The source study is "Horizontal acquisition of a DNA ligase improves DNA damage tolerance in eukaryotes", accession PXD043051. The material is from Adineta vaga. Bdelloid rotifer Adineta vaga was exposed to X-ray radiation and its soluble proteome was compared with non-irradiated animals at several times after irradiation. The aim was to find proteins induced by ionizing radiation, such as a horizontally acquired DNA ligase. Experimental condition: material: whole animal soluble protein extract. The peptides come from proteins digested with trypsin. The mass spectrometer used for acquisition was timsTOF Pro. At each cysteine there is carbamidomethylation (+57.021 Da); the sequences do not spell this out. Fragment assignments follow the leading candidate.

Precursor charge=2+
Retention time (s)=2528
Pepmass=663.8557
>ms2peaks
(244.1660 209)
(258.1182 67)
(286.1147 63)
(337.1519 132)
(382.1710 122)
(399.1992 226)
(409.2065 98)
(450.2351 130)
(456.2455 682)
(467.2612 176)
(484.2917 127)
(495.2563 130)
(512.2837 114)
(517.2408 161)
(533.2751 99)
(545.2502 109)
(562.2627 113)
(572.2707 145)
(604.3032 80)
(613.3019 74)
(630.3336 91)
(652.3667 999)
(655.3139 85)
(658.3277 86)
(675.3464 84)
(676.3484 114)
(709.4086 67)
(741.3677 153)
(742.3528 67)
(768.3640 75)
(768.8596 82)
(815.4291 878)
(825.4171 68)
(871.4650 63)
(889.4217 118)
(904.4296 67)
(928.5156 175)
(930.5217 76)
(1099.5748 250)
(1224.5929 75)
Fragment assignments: 244.1660 is y2 +PK, 456.2455 is y4 +PD, 652.3667 is y6 +PV, 815.4291 is y7 +Y, 928.5156 is y8 +I, 1099.5748 is y10 +GN, 399.1992 is b4, 512.2837 is b5 +I, 675.3464 is b6 +Y, 871.4650 is b8 +PV, 382.1710 is b4-17, 495.2563 is b5-17, 484.2917 is a5, 286.1147 is int. NGN, 409.2065 is int. PVPD
Matches: {"INGNIYPVPDPK": "99%"}
Mods: none; Molecular formula: C61H95N15O18; Intensity explained: 63%; Backbone bonds with an ion: 6 of 11; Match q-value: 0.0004; Observed mass: 1325.697 Da; Residues whose order the peaks leave open: I1-N2, G3-N4, P7-V8, P9-D10, P11-K12